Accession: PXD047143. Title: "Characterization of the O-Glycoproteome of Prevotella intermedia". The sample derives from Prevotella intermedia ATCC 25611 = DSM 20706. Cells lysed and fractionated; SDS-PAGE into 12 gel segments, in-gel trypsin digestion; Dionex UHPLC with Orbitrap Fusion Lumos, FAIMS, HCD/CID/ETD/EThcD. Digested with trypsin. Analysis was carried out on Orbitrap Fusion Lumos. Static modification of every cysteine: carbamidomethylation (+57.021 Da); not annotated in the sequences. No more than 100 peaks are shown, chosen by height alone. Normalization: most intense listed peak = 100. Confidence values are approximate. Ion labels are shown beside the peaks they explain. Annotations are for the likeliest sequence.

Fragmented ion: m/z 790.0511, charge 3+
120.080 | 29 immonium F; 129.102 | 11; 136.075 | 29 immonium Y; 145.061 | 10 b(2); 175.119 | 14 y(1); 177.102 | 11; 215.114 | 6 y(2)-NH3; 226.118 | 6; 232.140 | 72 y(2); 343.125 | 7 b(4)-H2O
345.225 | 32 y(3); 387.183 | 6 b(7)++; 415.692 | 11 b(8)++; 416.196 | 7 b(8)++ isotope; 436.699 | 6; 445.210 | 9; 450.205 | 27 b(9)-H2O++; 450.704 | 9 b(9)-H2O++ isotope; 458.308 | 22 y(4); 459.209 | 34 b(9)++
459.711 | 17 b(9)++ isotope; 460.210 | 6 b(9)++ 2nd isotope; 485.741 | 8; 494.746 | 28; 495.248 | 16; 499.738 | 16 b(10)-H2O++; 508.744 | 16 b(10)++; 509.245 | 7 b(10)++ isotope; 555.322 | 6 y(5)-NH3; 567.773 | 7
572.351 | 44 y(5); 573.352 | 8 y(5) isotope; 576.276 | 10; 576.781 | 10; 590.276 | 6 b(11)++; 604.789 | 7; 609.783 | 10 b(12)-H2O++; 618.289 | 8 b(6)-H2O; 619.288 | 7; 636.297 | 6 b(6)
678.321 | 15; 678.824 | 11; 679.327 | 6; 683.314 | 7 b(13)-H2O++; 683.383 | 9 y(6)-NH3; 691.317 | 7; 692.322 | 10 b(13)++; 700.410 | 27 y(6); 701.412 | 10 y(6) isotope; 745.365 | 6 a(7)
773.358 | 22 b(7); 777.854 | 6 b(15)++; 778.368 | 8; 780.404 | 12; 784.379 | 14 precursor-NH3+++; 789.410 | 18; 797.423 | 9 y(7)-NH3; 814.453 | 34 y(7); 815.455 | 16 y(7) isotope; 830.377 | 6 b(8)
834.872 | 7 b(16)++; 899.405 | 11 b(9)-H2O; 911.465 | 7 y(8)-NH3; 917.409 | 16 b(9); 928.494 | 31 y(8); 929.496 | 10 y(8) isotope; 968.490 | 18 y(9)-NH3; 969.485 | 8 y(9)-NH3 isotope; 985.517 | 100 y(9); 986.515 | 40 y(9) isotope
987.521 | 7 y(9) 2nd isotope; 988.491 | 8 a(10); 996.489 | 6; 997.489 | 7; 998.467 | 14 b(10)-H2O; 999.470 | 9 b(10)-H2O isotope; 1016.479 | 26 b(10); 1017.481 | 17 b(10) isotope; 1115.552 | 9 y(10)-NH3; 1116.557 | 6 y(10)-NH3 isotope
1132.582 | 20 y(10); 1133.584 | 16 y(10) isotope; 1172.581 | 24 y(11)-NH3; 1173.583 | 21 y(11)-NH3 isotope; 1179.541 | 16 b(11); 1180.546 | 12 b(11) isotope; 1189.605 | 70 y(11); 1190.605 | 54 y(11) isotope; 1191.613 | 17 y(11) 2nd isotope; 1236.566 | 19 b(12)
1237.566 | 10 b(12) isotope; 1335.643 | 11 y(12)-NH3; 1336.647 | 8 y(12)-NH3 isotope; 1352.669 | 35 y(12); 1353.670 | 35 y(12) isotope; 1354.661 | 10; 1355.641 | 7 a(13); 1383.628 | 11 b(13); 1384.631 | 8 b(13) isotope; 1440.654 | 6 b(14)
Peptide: SGTN[Deamidated]KFHGSVYGFGNNQNLIGR
Estimated confidence: 0.98
PTMs: deamidation on N4
Precursor error: -1.7 ppm
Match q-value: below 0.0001
Measured neutral mass: 2367.131 Da